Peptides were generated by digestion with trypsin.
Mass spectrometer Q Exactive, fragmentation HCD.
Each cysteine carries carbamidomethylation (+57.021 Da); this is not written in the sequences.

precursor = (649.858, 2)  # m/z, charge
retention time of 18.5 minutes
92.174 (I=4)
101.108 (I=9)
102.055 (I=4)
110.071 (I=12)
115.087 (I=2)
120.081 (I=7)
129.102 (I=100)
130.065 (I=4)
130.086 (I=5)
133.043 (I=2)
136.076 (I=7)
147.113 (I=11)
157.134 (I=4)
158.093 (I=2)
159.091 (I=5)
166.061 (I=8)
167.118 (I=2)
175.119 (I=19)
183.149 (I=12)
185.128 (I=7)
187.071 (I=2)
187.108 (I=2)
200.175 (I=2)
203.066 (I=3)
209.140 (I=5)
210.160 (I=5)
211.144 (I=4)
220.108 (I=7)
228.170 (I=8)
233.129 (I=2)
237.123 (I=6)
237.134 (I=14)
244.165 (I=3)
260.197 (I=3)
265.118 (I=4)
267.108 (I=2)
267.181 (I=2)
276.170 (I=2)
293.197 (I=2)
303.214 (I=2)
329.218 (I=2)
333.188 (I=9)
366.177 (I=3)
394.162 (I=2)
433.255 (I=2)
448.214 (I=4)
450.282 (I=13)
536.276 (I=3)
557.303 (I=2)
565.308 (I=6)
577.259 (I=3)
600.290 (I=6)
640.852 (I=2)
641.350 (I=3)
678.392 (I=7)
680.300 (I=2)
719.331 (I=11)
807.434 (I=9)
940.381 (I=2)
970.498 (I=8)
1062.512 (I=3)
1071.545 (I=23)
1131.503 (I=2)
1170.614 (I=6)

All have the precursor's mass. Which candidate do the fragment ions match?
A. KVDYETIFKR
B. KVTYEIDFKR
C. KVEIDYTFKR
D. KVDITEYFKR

The answer is KVTYEIDFKR, option B. In terms of matched b and y ions, the counts are 7 for A, 12 for B, 7 for C and 7 for D.

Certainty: near certain
Explained peaks: 175.119 y1; 303.214 y2; 450.282 y3; 565.308 y4; 678.392 y5; 807.434 y6; 970.498 y7; 1071.545 y8; 536.276 y8++; 1170.614 y9; 228.170 b2; 329.218 b3; 158.093 y1-NH3; 433.255 y3-NH3; 210.160 b2-H2O; 211.144 b2-NH3; 101.108 a1; 200.175 a2; 640.852 p-H2O++; 641.350 p-NH3++; 394.162 TYE internal; 102.055 immonium E; 120.081 immonium F; 136.076 immonium Y